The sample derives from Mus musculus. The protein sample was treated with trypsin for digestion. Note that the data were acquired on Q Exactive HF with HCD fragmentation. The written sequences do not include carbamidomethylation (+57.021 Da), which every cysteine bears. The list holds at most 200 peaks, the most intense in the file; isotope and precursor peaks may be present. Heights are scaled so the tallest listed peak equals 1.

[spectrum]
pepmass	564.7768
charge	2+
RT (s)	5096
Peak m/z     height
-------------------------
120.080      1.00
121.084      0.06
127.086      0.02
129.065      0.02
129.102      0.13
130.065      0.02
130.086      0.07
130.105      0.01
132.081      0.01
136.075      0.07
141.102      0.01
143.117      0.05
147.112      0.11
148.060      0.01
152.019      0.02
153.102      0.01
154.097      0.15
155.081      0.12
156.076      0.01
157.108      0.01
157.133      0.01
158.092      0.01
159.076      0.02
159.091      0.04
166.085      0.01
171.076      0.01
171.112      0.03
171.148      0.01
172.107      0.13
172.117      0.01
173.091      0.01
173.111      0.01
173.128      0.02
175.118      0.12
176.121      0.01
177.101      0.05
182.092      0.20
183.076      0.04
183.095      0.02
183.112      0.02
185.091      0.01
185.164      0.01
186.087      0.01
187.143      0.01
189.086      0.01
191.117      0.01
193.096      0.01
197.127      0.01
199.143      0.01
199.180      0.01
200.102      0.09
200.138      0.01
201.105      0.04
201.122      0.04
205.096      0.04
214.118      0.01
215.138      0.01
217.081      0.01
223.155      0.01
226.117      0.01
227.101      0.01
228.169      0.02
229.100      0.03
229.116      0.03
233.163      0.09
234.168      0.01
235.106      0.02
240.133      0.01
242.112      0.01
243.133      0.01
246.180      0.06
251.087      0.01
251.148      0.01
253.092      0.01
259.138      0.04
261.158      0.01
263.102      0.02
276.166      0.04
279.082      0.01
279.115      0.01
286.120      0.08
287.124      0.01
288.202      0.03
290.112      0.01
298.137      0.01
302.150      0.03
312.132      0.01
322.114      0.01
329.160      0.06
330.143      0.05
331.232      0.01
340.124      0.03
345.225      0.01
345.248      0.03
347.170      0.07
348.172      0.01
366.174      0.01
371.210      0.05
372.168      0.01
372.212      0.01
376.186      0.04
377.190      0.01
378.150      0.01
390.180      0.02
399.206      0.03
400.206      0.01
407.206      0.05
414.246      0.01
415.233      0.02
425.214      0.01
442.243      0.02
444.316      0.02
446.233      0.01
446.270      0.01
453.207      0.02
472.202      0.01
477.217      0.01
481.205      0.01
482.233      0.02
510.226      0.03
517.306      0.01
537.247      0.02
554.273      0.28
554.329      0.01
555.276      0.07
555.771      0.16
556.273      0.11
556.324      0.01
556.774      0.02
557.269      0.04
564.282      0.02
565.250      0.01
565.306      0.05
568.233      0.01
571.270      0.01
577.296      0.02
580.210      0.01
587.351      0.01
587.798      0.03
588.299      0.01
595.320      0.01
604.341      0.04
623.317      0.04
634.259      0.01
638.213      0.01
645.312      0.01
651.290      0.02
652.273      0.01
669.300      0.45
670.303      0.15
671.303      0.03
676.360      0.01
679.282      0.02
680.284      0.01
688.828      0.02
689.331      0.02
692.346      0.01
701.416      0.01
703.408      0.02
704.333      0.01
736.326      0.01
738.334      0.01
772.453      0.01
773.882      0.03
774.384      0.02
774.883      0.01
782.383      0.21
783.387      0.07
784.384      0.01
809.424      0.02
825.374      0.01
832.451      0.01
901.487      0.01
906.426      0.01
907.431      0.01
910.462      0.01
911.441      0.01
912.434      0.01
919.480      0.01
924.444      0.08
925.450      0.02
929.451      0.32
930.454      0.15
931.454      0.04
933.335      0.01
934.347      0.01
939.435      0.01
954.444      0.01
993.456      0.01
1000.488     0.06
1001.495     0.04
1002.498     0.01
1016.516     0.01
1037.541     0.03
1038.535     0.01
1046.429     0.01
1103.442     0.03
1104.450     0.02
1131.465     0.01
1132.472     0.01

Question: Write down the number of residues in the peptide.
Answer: Number of residues: 9.

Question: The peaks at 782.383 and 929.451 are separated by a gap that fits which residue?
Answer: The distance between the peaks is 147.068, which fits the residue mass of phenylalanine (F), 147.068.

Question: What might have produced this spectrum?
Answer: QAFIDFMTR - 99%

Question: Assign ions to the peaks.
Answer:
imm. F: 120.080
imm. F M+1: 121.084
y1-H2O: 157.108
y1-NH3: 158.092
a2: 172.107
a2 M+1: 173.111
y1: 175.118
y1 M+1: 176.121
b2-H2O: 182.092
b2-NH3: 183.076
b2-H2O M+1: 183.095
b2: 200.102
int(ID-CO): 201.122
int(ID): 229.116
int(FI-CO): 233.163
int(FI-CO) M+1: 234.168
int(DF-CO): 235.106
y2-NH3: 259.138
int(FI): 261.158
int(DF): 263.102
y2: 276.166
int(FM): 279.115
b3-H2O: 329.160
b3-NH3: 330.143
b3: 347.170
b3 M+1: 348.172
int(FID): 376.186
int(FID) M+1: 377.190
y3-NH3: 390.180
y3: 407.206
b4-H2O: 442.243
y4-NH3: 537.247
y4: 554.273
y4 M+1: 555.276
p-H2O²⁺: 555.771
p-H2O²⁺ M+1: 556.273
p-H2O²⁺ M+2: 556.774
y5-H2O: 651.290
y5-NH3: 652.273
y5: 669.300
y5 M+1: 670.303
y5 M+2: 671.303
b6-H2O: 704.333
y6: 782.383
y6 M+1: 783.387
y6 M+2: 784.384
y7-H2O: 911.441
y7: 929.451
y7 M+1: 930.454
y7 M+2: 931.454
y8: 1000.488
y8 M+1: 1001.495
y8 M+2: 1002.498

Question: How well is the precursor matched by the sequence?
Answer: The calculated m/z comes out at 564.7790, for an error of -3.8 ppm.

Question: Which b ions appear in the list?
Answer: b2 and b3.